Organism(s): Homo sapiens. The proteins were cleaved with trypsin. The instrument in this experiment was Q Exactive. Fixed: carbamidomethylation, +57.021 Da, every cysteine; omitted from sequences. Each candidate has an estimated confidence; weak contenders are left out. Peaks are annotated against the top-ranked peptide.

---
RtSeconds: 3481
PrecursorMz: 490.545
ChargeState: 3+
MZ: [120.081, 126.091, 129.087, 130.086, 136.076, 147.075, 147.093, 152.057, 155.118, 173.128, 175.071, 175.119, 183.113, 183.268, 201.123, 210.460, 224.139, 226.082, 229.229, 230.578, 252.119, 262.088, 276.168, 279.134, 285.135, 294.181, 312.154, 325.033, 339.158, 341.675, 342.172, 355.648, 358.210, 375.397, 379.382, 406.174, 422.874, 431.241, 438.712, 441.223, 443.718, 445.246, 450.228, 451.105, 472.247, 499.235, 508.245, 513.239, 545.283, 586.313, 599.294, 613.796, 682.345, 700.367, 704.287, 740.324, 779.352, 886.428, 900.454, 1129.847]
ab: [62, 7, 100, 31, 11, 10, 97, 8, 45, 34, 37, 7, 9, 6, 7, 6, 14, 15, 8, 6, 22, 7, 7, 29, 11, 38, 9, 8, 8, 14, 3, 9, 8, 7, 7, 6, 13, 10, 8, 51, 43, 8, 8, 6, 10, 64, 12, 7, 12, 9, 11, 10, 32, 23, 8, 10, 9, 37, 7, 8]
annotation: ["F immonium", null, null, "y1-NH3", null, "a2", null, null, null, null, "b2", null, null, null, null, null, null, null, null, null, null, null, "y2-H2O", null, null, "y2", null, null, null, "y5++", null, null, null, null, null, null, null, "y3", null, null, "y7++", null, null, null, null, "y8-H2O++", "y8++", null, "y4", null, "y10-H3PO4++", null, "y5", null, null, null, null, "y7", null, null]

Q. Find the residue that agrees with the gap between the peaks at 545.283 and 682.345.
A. Here the gap is 137.062, a match for histidine (H) with its residue mass of 137.059.

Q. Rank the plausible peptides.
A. SSS[Phospho]LEGFHNHFK
Probability: 95%

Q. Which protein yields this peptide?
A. GRB2-associated-binding protein 1 (GAB1, Q13480), residues 417 to 428.

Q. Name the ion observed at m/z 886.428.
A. The identity of the m/z 886.428 peak is y7: the last 7 residues (GFHNHFK), charge 1+.

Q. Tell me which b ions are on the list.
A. b2.